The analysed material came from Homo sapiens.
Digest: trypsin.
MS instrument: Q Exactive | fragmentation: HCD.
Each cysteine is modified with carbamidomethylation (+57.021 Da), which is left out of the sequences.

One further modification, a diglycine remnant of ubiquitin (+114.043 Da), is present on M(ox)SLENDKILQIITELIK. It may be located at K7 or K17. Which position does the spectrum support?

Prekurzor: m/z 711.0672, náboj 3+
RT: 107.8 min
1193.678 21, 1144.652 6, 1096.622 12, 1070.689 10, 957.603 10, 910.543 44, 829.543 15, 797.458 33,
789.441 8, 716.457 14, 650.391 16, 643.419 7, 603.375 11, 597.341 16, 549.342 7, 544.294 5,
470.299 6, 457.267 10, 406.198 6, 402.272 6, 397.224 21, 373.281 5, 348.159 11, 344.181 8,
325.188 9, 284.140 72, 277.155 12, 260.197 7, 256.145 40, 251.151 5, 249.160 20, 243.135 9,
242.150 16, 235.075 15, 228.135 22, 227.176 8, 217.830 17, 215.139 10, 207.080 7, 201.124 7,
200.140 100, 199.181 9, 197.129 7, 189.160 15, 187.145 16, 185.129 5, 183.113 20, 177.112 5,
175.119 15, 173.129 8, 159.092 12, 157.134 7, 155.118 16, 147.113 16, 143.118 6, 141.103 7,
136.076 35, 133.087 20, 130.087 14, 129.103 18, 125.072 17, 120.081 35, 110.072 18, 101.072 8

Take y1 at 147.113, y3²⁺ at 187.145 and y7 at 829.543: this evidence fits K7 and not K17. Position of the modification: K7. Written out: M(ox)SLENDK(gg)ILQIITELIK.

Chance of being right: 90%
Ion assignments: immonium Q (101.072), y1-H2O (129.103), y1-NH3 (130.087), y1 (147.113), y3²⁺ (187.145), a2 (207.080), b2 (235.075), y2 (260.197), b3 (348.159), y3 (373.281), y8-H2O²⁺ (470.299), y5 (603.375), y6 (716.457), y7 (829.543), y8 (957.603), y9 (1070.689)